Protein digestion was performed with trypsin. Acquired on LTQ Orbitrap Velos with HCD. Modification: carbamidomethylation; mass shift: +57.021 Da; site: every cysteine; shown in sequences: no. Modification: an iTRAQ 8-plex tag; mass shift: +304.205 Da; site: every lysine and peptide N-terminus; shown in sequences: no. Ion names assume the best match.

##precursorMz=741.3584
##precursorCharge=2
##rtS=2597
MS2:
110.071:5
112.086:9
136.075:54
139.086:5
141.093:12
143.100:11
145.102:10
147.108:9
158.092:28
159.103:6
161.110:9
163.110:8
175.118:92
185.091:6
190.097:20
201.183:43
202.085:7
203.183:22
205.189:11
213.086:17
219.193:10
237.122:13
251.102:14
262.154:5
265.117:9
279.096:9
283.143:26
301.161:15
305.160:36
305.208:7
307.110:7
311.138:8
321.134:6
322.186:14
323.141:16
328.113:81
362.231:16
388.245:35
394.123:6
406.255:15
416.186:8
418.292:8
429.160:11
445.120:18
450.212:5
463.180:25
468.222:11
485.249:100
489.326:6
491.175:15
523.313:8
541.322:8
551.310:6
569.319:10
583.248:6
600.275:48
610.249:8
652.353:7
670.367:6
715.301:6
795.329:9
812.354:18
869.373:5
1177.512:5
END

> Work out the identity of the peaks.
112.09 = imm. R-NH3, 136.08 = imm. Y, 158.09 = y1-NH3, 175.12 = y1, 185.09 = int. PD-CO, 213.09 = int. PD, 237.12 = int. YT-CO, 251.10 = int. DY-CO, 265.12 = int. YT, 279.10 = int. DY, 283.14 = int. YF-CO, 305.16 = y2-NH3, 305.21 = tag ion, 311.14 = int. YF, 322.19 = y2, 328.11 = int. PDD, 394.12 = int. DDY, 406.26 = b1, 429.16 = int. TPDD, 468.22 = y3-NH3, 485.25 = y3, 491.18 = int. PDDY, 541.32 = a2, 551.31 = b2-H2O, 569.32 = b2, 583.25 = y4-NH3, 600.28 = y4, 652.35 = b3-H2O, 670.37 = b3, 715.30 = y5, 795.33 = y6-NH3, 812.35 = y6

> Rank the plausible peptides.
TYTPDDYFR
Confidence: very likely, 90%
Close rivals: n/a

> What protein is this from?
Synaptotagmin-17 (Syt17, Q62807, Rattus norvegicus), residues 147 to 155.